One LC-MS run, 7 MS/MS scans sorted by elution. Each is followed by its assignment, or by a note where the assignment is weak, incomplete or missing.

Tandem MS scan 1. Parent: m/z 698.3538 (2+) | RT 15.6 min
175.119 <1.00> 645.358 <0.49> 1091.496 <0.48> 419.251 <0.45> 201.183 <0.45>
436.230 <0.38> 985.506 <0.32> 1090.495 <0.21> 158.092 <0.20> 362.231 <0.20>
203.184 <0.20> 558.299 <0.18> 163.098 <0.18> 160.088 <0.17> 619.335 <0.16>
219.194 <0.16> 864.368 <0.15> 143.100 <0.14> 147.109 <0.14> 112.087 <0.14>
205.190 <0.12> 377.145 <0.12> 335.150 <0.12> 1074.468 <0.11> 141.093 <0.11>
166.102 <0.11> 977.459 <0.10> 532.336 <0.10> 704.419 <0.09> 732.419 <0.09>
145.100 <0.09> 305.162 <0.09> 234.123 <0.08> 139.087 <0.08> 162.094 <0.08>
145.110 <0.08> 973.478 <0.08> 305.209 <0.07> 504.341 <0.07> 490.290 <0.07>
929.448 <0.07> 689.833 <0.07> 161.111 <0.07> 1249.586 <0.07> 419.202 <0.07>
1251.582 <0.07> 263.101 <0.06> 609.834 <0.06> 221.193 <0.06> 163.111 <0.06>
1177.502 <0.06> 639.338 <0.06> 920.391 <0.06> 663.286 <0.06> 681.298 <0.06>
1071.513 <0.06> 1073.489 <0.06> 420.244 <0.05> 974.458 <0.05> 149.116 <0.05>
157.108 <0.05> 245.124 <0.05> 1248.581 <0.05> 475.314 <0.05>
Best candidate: [+304.2054]-GLGAEAQEC[+57.0215]R with an M+1 precursor
Estimated probability: 99%
Protein match: Phycobiliprotein ApcE (apcE, B0JW16) | Residues the ladder does not order: A4-E5, A6-E8
Fragment assignments: 112.09 is immonium R-NH3, 157.11 is y1-H2O, 158.09 is y1-NH3, 175.12 is y1, 335.15 is y2, 362.23 is b1, 475.31 is b2, 504.34 is a3, 532.34 is b3, 663.29 is y5, 704.42 is a5, 732.42 is b5, 920.39 is y8

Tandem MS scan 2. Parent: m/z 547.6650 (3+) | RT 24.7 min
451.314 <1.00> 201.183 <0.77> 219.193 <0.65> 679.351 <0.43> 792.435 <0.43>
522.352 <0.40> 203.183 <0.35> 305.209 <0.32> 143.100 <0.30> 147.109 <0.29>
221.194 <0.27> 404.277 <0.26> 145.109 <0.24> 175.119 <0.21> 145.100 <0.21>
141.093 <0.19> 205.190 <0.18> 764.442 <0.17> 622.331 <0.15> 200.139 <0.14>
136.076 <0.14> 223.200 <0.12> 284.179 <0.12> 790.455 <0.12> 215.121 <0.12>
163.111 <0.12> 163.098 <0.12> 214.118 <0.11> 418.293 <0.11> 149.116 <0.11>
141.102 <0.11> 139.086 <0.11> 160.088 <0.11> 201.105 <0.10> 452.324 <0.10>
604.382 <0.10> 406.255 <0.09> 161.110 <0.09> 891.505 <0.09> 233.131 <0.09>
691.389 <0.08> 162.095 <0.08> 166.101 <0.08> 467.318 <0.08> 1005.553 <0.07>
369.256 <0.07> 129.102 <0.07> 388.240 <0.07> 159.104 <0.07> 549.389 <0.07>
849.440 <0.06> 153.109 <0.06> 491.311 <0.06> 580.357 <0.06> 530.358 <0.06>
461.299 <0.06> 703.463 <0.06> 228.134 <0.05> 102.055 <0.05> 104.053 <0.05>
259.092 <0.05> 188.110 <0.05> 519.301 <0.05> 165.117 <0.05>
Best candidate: [+304.2054]-TTDGLVNLAK[+304.2054] with an M+1 precursor
Estimated probability: 99%
Protein match: aspartate kinase (MAE_49560, B0JW35) | Residues the ladder does not order: T2-D3
Fragment assignments: 305.21 is cleaved tag, 406.26 is b1, 451.31 is y1, 522.35 is y2, 622.33 is b3, 679.35 is b4, 764.44 is a5, 792.44 is b5, 891.51 is b6, 1005.55 is b7

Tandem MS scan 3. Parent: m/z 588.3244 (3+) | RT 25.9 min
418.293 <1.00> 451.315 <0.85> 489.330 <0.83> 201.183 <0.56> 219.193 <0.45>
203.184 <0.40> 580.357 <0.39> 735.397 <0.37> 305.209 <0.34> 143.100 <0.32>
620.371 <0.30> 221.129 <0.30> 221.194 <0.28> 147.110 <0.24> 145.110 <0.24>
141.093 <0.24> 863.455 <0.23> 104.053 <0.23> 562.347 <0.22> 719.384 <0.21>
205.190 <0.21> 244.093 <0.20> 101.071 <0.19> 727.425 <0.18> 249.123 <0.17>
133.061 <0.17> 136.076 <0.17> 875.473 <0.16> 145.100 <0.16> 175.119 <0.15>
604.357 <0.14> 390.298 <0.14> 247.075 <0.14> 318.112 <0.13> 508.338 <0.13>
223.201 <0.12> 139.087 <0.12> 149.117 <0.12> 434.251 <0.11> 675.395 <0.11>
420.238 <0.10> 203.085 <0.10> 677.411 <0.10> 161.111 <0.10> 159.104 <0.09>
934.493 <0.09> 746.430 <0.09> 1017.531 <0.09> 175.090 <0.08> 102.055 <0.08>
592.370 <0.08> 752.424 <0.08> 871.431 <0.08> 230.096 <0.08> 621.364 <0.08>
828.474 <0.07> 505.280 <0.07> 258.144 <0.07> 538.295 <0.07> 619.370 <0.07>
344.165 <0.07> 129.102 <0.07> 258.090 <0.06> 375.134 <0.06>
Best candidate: [+304.2054]-IAMDQATFEK[+304.2054] with an M+1 precursor
Estimated probability: 99%
Protein match: Transaldolase (tal, B0JSK1) | Residues the ladder does not order: none
Fragment assignments: 101.07 is immonium Q, 102.06 is immonium E, 104.05 is immonium M, 305.21 is cleaved tag, 318.11 is int AMD, 375.13 is int MDQ, 390.30 is a1, 418.29 is b1, 451.32 is y1, 489.33 is b2, 505.28 is y6-H2O++, 562.35 is y2-H2O, 580.36 is y2, 592.37 is a3, 620.37 is b3, 727.43 is y3, 735.40 is b4, 828.47 is y4, 863.46 is b5, 934.49 is b6, 1017.53 is b7-H2O

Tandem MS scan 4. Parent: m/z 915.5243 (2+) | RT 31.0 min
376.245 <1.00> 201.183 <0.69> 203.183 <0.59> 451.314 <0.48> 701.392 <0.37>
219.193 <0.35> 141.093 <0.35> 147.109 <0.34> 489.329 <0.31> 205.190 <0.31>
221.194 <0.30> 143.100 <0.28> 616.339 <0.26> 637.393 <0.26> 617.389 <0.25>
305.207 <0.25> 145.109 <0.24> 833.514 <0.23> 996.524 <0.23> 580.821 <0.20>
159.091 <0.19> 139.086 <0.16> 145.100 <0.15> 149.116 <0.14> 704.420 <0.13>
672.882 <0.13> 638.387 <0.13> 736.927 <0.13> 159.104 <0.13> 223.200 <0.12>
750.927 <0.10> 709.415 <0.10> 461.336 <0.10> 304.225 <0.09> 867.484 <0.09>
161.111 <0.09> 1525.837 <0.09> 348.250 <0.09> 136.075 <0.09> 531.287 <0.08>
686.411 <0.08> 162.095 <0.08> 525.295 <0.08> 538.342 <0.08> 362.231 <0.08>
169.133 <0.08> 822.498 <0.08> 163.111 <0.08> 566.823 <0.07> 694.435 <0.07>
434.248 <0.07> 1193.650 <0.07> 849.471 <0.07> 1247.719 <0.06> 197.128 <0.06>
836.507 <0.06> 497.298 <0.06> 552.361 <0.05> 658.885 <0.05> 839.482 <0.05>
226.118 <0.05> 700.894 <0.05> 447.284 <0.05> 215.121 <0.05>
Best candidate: [+304.2054]-ALQSYEPVWK[+304.2054] with an M+1 precursor
Estimated probability: 99%
Protein match: Dihydroorotate dehydrogenase (MAE_38150, B0JPR3) | Residues the ladder does not order: P7-V8
Fragment assignments: 136.08 is immonium Y, 159.09 is immonium W, 348.25 is a1, 376.25 is b1, 451.31 is y1, 461.34 is a2, 489.33 is b2, 617.39 is b3, 637.39 is y2, 686.41 is b4-H2O, 704.42 is b4, 833.51 is y4, 839.48 is a5, 849.47 is b5-H2O, 867.48 is b5, 996.52 is b6

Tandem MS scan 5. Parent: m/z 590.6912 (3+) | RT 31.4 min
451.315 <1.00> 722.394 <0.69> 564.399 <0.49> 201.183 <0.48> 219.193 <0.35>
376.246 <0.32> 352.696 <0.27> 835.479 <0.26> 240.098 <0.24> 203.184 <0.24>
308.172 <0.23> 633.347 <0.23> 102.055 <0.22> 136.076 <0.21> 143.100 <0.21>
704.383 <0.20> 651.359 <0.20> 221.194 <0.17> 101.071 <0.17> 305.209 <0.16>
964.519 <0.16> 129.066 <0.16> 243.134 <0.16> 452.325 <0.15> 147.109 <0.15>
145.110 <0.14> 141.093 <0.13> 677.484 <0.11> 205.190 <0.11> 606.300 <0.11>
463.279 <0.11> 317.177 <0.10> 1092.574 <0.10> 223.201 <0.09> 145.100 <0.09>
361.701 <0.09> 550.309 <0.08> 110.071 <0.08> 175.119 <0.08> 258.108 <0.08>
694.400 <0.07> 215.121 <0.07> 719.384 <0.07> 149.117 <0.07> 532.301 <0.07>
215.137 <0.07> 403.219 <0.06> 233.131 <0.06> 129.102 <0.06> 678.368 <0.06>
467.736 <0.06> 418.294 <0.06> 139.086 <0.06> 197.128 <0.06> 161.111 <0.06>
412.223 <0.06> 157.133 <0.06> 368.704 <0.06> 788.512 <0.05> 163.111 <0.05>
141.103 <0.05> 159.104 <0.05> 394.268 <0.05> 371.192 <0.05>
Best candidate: [+304.2054]-SQLTTQELIK[+304.2054] with an M+1 precursor
Estimated probability: 65%
Fragment assignments: 101.07 is immonium Q, 102.06 is immonium E, 305.21 is cleaved tag, 371.19 is int QEL, 451.32 is y1, 564.40 is y2, 677.48 is y3, 788.51 is y4-H2O, 835.48 is b5, 1092.57 is b7

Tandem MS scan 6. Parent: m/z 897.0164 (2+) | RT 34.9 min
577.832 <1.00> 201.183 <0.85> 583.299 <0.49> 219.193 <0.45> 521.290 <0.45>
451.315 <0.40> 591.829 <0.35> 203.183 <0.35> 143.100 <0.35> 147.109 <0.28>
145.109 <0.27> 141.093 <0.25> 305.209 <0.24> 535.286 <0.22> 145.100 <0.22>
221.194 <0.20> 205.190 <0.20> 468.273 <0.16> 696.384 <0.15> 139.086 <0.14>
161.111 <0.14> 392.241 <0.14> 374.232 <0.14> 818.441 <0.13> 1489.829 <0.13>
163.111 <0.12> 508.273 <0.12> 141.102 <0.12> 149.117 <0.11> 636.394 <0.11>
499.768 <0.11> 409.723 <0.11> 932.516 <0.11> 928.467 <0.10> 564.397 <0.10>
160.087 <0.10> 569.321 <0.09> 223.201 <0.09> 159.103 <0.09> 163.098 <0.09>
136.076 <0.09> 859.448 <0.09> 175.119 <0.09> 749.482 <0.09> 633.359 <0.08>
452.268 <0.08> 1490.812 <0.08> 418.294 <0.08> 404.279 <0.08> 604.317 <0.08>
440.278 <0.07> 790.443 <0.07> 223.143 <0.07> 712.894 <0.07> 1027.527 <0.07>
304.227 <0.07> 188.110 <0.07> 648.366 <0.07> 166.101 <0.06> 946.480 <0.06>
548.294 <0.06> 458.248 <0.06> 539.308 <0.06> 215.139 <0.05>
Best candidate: not identified

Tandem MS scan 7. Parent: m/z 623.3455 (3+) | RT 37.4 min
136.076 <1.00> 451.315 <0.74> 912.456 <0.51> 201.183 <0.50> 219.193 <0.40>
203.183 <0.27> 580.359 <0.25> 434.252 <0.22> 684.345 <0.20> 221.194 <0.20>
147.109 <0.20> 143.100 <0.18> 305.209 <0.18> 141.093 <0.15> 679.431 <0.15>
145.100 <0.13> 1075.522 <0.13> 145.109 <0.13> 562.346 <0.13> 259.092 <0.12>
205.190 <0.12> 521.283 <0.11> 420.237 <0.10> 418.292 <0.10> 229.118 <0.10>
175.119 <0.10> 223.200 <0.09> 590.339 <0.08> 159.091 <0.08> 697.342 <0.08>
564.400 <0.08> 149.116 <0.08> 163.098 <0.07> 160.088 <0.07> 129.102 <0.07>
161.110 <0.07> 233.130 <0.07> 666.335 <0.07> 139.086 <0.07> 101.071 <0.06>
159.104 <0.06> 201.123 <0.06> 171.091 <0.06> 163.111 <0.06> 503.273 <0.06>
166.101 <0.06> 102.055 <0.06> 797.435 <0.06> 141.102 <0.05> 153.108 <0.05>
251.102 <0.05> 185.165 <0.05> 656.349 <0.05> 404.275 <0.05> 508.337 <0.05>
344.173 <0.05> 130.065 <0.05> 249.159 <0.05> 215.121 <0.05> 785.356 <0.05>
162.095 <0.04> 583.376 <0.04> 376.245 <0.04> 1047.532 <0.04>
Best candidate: [+304.2054]-ESYIDYLVEK[+304.2054] with an M+1 precursor
Estimated probability: 99%
Protein match: Uncharacterized protein (MAE_15750, B0JV63) | Residues the ladder does not order: none
Fragment assignments: 102.06 is immonium E, 136.08 is immonium Y, 201.12 is int ID-CO, 229.12 is int ID, 251.10 is int SY, 305.21 is cleaved tag, 434.25 is b1, 451.32 is y1, 503.27 is b2-H2O, 521.28 is b2, 562.35 is y2-H2O, 580.36 is y2, 656.35 is a3, 666.34 is b3-H2O, 679.43 is y3, 684.35 is b3, 797.44 is b4, 912.46 is b5, 1075.52 is b6

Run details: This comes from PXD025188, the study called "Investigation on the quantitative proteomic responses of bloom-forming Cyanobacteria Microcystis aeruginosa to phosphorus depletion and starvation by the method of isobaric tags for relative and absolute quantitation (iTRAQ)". The sample was prepared from Microcystis aeruginosa. Cells ground in liquid nitrogen, TCA/acetone precipitation, SDT lysis, FASP trypsin digestion, 8-plex iTRAQ labelling, pooled, SCX fractionation into 15 fractions, C18 nanoLC-MS/MS (60 min) on Q Exactive, positive mode, top-10 HCD. Experimental condition: strain: FACHB-905; material: cells; medium: BG-11 with varied phosphorus; time: 7 days; mixed conditions: phosphorus 5.4 mg/L (2 replicates), 0.054 mg/L (3 replicates), 0 mg/L (3 replicates); fraction: SCX fraction 6. The protein sample was treated with trypsin for digestion. Spectra from Q Exactive HF, fragmentation method HCD.